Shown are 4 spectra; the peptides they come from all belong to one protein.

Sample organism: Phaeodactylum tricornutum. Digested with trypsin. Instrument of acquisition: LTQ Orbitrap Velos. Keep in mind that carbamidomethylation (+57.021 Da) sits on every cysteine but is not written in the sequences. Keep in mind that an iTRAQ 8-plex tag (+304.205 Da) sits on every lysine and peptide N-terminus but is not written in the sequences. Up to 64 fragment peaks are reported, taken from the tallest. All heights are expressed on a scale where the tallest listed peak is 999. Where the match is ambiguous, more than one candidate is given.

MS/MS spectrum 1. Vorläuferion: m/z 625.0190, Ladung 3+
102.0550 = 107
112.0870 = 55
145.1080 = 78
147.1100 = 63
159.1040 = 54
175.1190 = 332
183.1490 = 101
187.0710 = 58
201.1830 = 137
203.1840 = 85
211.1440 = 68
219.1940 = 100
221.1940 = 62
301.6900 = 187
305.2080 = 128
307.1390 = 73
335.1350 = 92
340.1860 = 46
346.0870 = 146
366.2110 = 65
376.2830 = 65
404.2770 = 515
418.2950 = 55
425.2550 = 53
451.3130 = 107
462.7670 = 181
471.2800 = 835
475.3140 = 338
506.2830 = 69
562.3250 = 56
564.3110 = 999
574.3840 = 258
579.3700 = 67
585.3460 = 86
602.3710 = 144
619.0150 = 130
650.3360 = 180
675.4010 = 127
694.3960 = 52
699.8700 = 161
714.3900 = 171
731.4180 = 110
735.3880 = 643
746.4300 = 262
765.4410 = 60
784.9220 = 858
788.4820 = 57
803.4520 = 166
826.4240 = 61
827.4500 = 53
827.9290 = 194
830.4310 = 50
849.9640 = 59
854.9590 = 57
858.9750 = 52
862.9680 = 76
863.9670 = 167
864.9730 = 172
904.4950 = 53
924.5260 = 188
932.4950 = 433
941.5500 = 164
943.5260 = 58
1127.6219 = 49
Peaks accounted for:
ion	m/z
y1 +R	175.1190
y5	602.3710
y5++	301.6900
y6 +E	731.4180
y6++	366.2110
y8 +PI	941.5500
y8++	471.2800
y10 +GE	1127.6219
y10++	564.3110
y12++ +GD	650.3360
y13++ +V	699.8700
y14++ +A	735.3880
b1 +V	404.2770
b2 +A	475.3140
b3 +V	574.3840
b5 +GD	746.4300
b6 +G	803.4520
b7 +E	932.4950
b14++	849.9640
y5-NH3	585.3460
y6-NH3	714.3900
y8-NH3	924.5260
y8-NH3++	462.7670
a1	376.2830
precursor-H2O+++	619.0150
internal-PI-CO	183.1490
internal-GE	187.0710
internal-PI	211.1440
internal-EPI	340.1860
imm. E	102.0550
imm. R-NH3	112.0870
ID: VAVGDGEPIESALRR (confidence 0.99)

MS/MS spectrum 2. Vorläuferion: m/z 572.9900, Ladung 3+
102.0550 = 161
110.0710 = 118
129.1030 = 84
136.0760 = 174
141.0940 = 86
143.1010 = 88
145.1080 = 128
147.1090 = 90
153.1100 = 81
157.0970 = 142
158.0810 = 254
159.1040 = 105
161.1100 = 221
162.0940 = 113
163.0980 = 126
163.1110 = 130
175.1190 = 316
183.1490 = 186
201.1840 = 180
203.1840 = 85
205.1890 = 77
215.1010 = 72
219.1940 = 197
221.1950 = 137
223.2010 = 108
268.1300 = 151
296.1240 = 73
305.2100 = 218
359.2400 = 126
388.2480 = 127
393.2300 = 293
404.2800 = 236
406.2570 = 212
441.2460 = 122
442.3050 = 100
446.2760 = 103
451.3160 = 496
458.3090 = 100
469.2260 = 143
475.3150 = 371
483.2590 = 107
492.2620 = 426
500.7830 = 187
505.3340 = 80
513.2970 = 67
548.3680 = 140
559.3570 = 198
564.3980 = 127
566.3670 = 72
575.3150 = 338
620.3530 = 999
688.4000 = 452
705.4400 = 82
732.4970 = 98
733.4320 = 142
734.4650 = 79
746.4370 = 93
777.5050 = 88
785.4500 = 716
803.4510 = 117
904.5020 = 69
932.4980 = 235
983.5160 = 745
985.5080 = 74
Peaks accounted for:
ion	m/z
y1 +R	175.1190
y3 +AL	359.2400
y4 +S	446.2760
y5 +E	575.3150
y6 +I	688.4000
y7 +P	785.4500
y7++	393.2300
b1 +V	404.2800
b2 +A	475.3150
b5 +VGD	746.4370
b6 +G	803.4510
b7 +E	932.4980
a7	904.5020
internal-EPIE	469.2260
imm. E	102.0550
intact tag	305.2100
ID: VAVGDGEPIESALR (confidence 0.99)

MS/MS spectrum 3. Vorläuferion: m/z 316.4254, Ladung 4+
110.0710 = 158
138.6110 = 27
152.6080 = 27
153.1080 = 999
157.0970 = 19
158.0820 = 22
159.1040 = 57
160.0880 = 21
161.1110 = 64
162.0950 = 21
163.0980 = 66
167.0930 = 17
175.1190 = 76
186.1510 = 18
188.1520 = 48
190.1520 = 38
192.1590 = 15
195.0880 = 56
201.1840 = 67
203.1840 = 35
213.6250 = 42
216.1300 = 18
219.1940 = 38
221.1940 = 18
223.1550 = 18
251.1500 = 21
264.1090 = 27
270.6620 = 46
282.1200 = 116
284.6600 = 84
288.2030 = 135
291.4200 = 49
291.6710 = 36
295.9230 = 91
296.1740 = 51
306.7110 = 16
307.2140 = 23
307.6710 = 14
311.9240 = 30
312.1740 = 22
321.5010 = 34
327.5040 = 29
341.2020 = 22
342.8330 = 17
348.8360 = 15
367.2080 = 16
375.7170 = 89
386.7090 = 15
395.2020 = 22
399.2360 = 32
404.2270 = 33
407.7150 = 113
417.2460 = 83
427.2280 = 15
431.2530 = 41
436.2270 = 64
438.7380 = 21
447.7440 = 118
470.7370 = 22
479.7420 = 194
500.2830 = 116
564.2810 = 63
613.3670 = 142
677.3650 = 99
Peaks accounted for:
ion	m/z
y1 +R	175.1190
y2 +L	288.2030
y3 +E	417.2460
y4 +M(+15.99)	564.2810
y5 +L	677.3650
y6++ +H	407.7150
y7++ +G	436.2270
y3-H2O	399.2360
y4-CH4SO	500.2830
y5-CH4SO	613.3670
y6-CH4SO++	375.7170
y7-CH4SO++	404.2270
b2-H2O	431.2530
b3-H2O++	284.6600
b4-H2O++	341.2020
precursor-H2O++++	311.9240
imm. H	110.0710
precursor-H2O++++ isotope	312.1740
ID: SGHLM(+15.99)ELR (confidence 0.99)

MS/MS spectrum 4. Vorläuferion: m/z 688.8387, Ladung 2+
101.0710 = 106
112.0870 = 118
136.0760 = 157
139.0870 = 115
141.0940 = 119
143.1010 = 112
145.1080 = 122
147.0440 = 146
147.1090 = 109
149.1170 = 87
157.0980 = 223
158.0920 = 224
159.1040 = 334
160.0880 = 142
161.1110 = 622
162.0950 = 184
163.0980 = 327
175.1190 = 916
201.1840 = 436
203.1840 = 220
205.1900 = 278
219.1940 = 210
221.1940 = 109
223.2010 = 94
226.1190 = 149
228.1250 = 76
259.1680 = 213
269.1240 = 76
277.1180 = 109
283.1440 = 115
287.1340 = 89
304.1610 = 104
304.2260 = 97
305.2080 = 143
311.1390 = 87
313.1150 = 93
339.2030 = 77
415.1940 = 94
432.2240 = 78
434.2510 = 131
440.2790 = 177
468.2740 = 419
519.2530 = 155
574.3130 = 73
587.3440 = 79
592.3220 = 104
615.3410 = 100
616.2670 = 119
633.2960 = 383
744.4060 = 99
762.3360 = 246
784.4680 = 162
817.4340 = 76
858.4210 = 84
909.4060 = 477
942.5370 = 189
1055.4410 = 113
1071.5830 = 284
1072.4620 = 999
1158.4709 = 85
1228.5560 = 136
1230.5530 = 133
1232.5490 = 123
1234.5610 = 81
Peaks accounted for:
ion	m/z
y1 +R	175.1190
y2 +E	304.1610
y3 +Q	432.2240
y4 +S	519.2530
y5 +N	633.2960
y6 +E	762.3360
y7 +F	909.4060
b1 +Y	468.2740
b2 +F	615.3410
b4 +EN	858.4210
y1-NH3	158.0920
y2-NH3	287.1340
y3-NH3	415.1940
y5-NH3	616.2670
a1	440.2790
a2	587.3440
imm. Q	101.0710
imm. R-NH3	112.0870
imm. Y	136.0760
ID: YFENSQER (confidence 0.99)

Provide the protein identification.
30S ribosomal protein S21 (PTTT1_LOCUS4086, A0A8J9S2B3).

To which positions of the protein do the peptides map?
VAVGDGEPIESALR (13-26), VAVGDGEPIESALRR (13-27), SGHLMELR (35-42), YFENSQER (46-53).

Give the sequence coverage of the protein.
They cover 52% of the protein, 31 of its 60 residues.